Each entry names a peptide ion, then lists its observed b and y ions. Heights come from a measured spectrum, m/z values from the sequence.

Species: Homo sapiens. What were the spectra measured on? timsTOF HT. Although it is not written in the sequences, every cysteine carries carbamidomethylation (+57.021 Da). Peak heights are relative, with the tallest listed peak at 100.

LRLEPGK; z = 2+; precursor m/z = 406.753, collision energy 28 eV
204.134 = 65 y2
270.192 = 45 b2
301.187 = 84 y3
383.277 = 52 b3
430.230 = 54 y4
512.319 = 100 b4
609.372 = 60 b5
666.393 = 51 b6

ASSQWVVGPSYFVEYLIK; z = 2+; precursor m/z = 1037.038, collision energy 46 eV
374.167 = 36 b4
536.344 = 76 y4
560.246 = 81 b5
659.315 = 100 b6
665.387 = 19 y5
758.383 = 38 b7
764.455 = 28 y6
815.405 = 67 b8
911.524 = 30 y7
999.489 = 15 b10
1074.587 = 21 y8
1161.619 = 43 y9
1258.672 = 53 y10
1315.693 = 62 y11
1414.762 = 48 y12
1513.830 = 21 y13
1699.909 = 16 y14

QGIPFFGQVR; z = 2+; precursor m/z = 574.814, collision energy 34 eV
274.187 = 2 y2
299.171 = 17 b3
402.246 = 3 y3
459.267 = 2 y4
543.293 = 3 b5
606.336 = 1 y5
690.361 = 2 b6
747.382 = 2 b7
753.404 = 28 y6
850.457 = 100 y7
963.541 = 4 y8
974.509 = 1 b9
1020.562 = 3 y9

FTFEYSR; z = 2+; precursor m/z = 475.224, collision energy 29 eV
249.123 = 24 b2
425.214 = 32 y3
554.257 = 24 y4
701.325 = 100 y5
802.373 = 40 y6

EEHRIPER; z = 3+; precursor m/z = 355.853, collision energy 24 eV
304.162 = 37 y2
335.703 = 48 y5^2
401.214 = 100 y3
404.233 = 48 y6^2
468.754 = 45 y7^2
514.298 = 43 y4
670.399 = 13 y5
762.389 = 21 b6

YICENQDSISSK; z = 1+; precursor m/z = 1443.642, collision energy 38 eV
521.293 = 75 y5
636.320 = 60 y6
764.378 = 54 y7
878.421 = 55 y8
923.356 = 100 b7
1007.464 = 75 y9
1167.495 = 81 y10

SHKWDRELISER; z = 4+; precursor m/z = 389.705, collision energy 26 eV
225.098 = 64 b2
391.194 = 100 y3
470.225 = 42 b7^2
504.278 = 48 y4
509.270 = 45 y8^2
526.767 = 60 b8^2
539.273 = 70 b4
810.401 = 57 b6
939.443 = 31 b7

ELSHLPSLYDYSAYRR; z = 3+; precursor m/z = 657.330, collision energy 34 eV
326.680 = 28 y5^2
408.212 = 25 y6^2
439.243 = 20 b8^2
467.225 = 65 b4
580.309 = 24 b5
603.799 = 36 y9^2
647.315 = 22 y10^2
652.353 = 20 y5
695.841 = 100 y11^2
752.383 = 59 y12^2
815.416 = 28 y6
820.913 = 18 y13^2
864.429 = 47 y14^2
877.478 = 12 b8
1155.568 = 11 b10

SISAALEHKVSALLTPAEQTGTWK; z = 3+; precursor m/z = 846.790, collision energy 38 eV
288.155 = 15 b3
333.192 = 11 y2
359.193 = 30 b4
430.230 = 27 b5
491.261 = 13 y4
509.254 = 100 y9^2
518.793 = 28 b10^2
543.314 = 15 b6
559.777 = 46 y10^2
562.309 = 19 b11^2
592.309 = 17 y5
597.828 = 33 b12^2
654.370 = 29 b13^2
672.356 = 32 b7
672.862 = 13 y12^2
710.912 = 43 b14^2
720.367 = 16 y6
761.435 = 46 b15^2
801.430 = 39 y15^2
809.415 = 21 b8
849.410 = 29 y7
865.478 = 23 y16^2
920.447 = 26 y8
934.007 = 14 y17^2
937.510 = 14 b9
1017.500 = 62 y9
1036.579 = 19 b10
1053.066 = 27 b21^2
1055.071 = 14 y19^2
1090.589 = 18 y20^2
1103.589 = 50 b22^2
1118.548 = 30 y10
1123.611 = 30 b11
1126.108 = 24 y21^2
1169.624 = 25 y22^2
1231.632 = 18 y11
1307.732 = 24 b13
1344.716 = 18 y12
1521.864 = 12 b15

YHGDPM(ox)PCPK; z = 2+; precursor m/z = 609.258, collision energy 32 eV
244.166 = 84 y2
301.130 = 100 b2
358.151 = 39 b3
473.178 = 56 b4
501.249 = 30 y4
717.266 = 33 b6
745.337 = 38 y6
860.364 = 45 y7
917.386 = 68 y8
974.349 = 30 b8

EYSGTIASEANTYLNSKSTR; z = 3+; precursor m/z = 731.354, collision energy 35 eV
380.145 = 58 b3
437.167 = 34 b4
484.762 = 67 y8^2
491.294 = 45 y4
535.285 = 25 y9^2
538.214 = 54 b5
578.326 = 41 y5
592.307 = 100 y10^2
627.826 = 78 y11^2
651.298 = 51 b6
692.347 = 69 y12^2
692.369 = 46 y6
735.863 = 46 y13^2
771.381 = 59 y14^2
805.453 = 46 y7
827.923 = 86 y15^2
878.447 = 45 y16^2
906.958 = 57 y17^2
950.474 = 66 y18^2
968.516 = 40 y8
1069.564 = 25 y9
1183.607 = 33 y10
1254.644 = 36 y11
1470.718 = 40 y13

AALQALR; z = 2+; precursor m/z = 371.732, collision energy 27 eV
288.203 = 31 y2
359.240 = 29 y3
384.224 = 12 b4
455.261 = 42 b5
487.299 = 100 y4
600.383 = 42 y5
671.420 = 80 y6

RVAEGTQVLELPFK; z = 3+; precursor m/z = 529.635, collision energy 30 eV
327.214 = 48 b3
391.234 = 100 y3
456.257 = 58 b4
504.318 = 64 y4
513.278 = 76 b5
614.326 = 34 b6
633.361 = 33 y5
742.384 = 32 b7
746.445 = 62 y6
841.453 = 42 b8
845.513 = 40 y7

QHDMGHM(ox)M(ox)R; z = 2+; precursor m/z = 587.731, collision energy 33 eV
469.190 = 100 y3
606.249 = 67 y4
663.270 = 87 y5
794.311 = 64 y6
909.338 = 57 y7